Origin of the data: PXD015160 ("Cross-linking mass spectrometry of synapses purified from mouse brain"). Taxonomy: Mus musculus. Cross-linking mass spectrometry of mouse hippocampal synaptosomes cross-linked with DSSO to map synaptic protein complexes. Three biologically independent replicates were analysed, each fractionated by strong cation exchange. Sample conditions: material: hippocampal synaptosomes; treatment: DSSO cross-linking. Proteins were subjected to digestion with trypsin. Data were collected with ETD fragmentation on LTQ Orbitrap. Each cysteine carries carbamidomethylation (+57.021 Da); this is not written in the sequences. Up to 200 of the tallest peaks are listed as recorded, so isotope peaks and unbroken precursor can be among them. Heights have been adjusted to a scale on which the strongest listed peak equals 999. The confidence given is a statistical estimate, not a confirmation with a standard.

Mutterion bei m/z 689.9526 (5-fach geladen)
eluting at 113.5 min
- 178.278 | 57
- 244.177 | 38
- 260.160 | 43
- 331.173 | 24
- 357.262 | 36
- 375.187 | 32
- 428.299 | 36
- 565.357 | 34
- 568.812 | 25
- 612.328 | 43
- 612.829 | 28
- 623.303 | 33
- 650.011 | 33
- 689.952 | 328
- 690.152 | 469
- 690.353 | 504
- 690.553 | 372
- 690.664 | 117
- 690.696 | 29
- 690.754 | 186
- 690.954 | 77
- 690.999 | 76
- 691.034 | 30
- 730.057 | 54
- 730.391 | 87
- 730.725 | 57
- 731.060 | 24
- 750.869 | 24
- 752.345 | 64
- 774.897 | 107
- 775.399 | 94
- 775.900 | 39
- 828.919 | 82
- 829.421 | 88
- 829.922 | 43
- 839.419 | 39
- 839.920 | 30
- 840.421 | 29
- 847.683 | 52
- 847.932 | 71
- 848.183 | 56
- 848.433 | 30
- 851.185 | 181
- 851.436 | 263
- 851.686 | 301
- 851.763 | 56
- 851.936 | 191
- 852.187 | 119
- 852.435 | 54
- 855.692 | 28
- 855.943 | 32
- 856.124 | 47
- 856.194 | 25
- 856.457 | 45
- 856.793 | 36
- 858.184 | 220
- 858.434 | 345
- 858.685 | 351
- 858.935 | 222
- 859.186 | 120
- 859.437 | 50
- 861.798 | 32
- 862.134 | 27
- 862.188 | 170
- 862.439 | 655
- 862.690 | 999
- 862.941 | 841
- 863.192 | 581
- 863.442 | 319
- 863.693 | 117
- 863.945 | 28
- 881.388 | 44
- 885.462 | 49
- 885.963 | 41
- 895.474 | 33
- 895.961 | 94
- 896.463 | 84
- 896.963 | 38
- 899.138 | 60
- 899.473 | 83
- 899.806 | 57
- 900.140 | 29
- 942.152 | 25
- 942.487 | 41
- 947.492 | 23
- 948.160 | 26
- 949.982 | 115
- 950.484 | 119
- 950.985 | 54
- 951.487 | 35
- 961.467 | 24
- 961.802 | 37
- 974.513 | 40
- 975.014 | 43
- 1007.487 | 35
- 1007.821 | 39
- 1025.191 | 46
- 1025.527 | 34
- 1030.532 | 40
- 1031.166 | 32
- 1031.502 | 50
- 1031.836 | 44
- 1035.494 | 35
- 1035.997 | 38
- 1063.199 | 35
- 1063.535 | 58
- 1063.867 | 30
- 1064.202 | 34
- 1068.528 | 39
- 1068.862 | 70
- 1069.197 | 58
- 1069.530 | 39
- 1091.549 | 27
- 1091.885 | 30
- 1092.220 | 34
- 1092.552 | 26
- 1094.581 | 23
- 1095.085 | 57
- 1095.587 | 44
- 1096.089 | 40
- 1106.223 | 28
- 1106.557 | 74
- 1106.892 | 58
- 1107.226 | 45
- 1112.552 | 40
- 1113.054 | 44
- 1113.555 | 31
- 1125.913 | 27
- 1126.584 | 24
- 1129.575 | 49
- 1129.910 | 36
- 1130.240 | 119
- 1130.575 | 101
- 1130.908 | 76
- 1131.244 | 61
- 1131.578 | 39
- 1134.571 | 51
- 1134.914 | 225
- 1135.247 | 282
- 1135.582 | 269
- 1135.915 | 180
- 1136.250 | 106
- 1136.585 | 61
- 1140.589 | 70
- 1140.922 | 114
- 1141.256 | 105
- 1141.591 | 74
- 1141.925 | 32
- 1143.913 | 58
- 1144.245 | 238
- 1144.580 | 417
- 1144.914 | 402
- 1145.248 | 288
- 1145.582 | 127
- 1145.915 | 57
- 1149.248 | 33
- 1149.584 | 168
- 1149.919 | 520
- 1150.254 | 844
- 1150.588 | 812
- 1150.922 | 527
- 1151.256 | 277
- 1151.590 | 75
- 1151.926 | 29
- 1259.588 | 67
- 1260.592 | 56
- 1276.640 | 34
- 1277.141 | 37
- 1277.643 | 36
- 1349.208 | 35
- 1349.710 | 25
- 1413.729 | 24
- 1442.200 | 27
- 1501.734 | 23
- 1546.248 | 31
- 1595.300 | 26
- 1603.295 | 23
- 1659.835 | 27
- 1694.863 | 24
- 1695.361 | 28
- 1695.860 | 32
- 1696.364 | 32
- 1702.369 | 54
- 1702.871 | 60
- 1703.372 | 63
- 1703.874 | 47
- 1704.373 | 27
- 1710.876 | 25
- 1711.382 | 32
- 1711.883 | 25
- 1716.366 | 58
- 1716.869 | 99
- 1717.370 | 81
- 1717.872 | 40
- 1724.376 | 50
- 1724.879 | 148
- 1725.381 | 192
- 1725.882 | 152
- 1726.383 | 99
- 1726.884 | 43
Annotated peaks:
  244.177 z2+
  260.160 c2+
  357.262 z3+
  375.187 c3+
  428.299 z4+
  565.357 z5+
  568.812 z10++
  612.328 z11++
  612.829 z11++ 13C
  623.303 c5+
  689.952 p^5
  690.152 p^5 13C
  690.353 p^5 13C2
  690.553 p^5 13C3
  730.057 z19+++
  730.391 z19+++ 13C
  730.725 z19+++ 13C2
  731.060 z19+++ 13C3
  750.869 c12++
  752.345 c6+
  774.897 z14++
  775.399 z14++ 13C
  775.900 z14++ 13C2
  828.919 c13++
  829.421 c13++ 13C
  829.922 c13++ 13C2
  839.419 z15++
  839.920 z15++ 13C
  840.421 z15++ 13C2
  862.188 p++++
  862.439 p++++ 13C
  862.690 p++++ 13C2
  862.941 p++++ 13C3
  881.388 c7+
  885.462 c14++
  885.963 c14++ 13C
  895.474 z8+
  895.961 z16++
  896.463 z16++ 13C
  896.963 z16++ 13C2
  899.138 z23+++
  899.473 z23+++ 13C
  899.806 z23+++ 13C2
  900.140 z23+++ 13C3
  942.152 z24+++
  942.487 z24+++ 13C
  949.982 c15++
  950.484 c15++ 13C
  950.985 c15++ 13C2
  951.487 c15++ 13C3
  961.467 c24+++
  961.802 c24+++ 13C
  1063.199 z27+++
  1063.535 z27+++ 13C
  1063.867 z27+++ 13C2
  1064.202 z27+++ 13C3
  1068.528 c27+++
  1068.862 c27+++ 13C
  1069.197 c27+++ 13C2
  1069.530 c27+++ 13C3
  1094.581 z19++
  1095.085 z19++ 13C
  1095.587 z19++ 13C2
  1096.089 z19++ 13C3
  1106.223 c28+++
  1106.557 c28+++ 13C
  1106.892 c28+++ 13C2
  1107.226 c28+++ 13C3
  1112.552 c18++
  1113.054 c18++ 13C
  1113.555 c18++ 13C2
  1149.248 p+++
  1259.588 c10+
  1260.592 c10+ 13C
  1276.640 c21++
  1277.141 c21++ 13C
  1277.643 c21++ 13C2
Putative peptide: ELDFTEEQIHQIRIENPNSLQDQSHALLK
Estimated probability: 99%
Formula: C149H237N43O51
Monoisotopic mass: 3444.7274 Da
Precursor error: -0.2 ppm
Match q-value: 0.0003
Source protein: Ankyrin-2 (Ank2, Q8C8R3)
Protein positions: 3543-3571
Organism: Mus musculus
Precursor neutral mass: 3444.727 Da
Residues the ladder does not order: E1-L2, F4-T5, Q8-H10, Q11-I12, N16-N18, L20-Q21, D22-S24